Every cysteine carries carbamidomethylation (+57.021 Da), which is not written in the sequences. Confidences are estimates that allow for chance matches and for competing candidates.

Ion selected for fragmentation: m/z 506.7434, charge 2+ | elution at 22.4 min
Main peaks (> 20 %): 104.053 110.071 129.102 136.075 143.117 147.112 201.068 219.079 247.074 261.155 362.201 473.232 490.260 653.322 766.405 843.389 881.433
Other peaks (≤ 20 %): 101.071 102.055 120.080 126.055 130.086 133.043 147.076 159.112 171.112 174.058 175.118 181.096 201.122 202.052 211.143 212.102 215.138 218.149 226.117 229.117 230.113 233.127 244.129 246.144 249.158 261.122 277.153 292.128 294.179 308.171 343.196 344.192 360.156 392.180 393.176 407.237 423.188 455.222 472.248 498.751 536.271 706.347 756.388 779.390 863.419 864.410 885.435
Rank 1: MDLYQTNK (confidence 99%)
Mods: none | Formula: C43H69N11O15S | Monoisotopic mass: 1011.4695 Da | Precursor error: +2.7 ppm | Bonds covered: 7 of 7 | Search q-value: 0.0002 | Observed mass: 1011.472 Da
Fragment annotation: {"147.112": "y1", "261.155": "y2", "362.201": "y3", "490.260": "y4", "653.322": "y5", "766.405": "y6", "881.433": "y7", "247.074": "b2", "360.156": "b3", "129.102": "y1-H2O", "130.086": "y1-NH3", "244.129": "y2-NH3", "344.192": "y3-H2O", "472.248": "y4-H2O", "473.232": "y4-NH3", "863.419": "y7-H2O", "864.410": "y7-NH3", "219.079": "a2", "201.122": "internal-DL-CO", "212.102": "internal-QT-H2O", "229.117": "internal-DL", "230.113": "internal-QT", "249.158": "internal-LY-CO", "277.153": "internal-LY", "292.128": "internal-YQ", "392.180": "internal-DLY", "393.176": "internal-YQT", "101.071": "immonium Q", "104.053": "immonium M", "136.075": "immonium Y"}

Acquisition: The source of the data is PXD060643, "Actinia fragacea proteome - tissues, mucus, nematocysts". The sample material stems from Actinia fragacea. Proteolysis was carried out with trypsin. Instrument | Q Exactive HF.